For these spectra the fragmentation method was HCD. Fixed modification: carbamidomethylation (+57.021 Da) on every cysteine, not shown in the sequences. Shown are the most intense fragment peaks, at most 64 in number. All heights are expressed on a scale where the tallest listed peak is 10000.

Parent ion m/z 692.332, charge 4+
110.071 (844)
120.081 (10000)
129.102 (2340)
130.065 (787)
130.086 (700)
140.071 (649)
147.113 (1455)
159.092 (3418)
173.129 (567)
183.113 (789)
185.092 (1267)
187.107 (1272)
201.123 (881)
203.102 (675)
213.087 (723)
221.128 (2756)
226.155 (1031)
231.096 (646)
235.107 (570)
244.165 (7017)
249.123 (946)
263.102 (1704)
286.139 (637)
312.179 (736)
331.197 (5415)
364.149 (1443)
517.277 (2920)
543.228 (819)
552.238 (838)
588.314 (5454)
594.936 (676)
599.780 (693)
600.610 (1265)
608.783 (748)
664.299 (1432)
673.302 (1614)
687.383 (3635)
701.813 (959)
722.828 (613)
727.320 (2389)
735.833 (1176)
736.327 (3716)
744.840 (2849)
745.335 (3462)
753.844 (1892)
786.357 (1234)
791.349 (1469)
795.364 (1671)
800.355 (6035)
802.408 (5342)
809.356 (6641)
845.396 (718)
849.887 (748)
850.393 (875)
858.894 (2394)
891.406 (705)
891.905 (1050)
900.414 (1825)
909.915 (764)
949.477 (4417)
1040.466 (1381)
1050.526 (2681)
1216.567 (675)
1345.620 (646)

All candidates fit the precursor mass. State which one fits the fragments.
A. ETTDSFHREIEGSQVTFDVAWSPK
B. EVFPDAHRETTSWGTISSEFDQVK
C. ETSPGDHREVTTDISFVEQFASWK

Result: A, ETTDSFHREIEGSQVTFDVAWSPK. Matches (b and y ions) = 19 for A, 1 for B and 2 for C.

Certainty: secure, 99%
Assignments: Imm-H (110.07), Imm-F (120.08), y1-H2O (129.10), y1-NH3 (130.09), y1 (147.11), Imm-W (159.09), VT-CO internal (173.13), VT-H2O internal (183.11), SP internal (185.09), VT internal (201.12), a2 (203.10), b2-H2O (213.09), TF-CO internal (221.13), y2-H2O (226.16), b2 (231.10), SF internal (235.11), y2 (244.17), TF internal (249.12), FD internal (263.10), DVA internal (286.14), y3 (331.20), TFD internal (364.15), y4 (517.28), b9(2+) (552.24), y5 (588.31), b10-H2O(2+) (599.78), b10(2+) (608.78), b11-H2O(2+) (664.30), b11(2+) (673.30), y6 (687.38), b12(2+) (701.81), b13-H2O(2+) (736.33), b13(2+) (745.34), b14-H2O(2+) (800.36), y7 (802.41), b14(2+) (809.36), b15-H2O(2+) (849.89), b15-H2O(2+) isotope (850.39), b15(2+) (858.89), b16-H2O(2+) (900.41), y8 (949.48), b18(2+) (1040.47), y9 (1050.53), b10 (1216.57)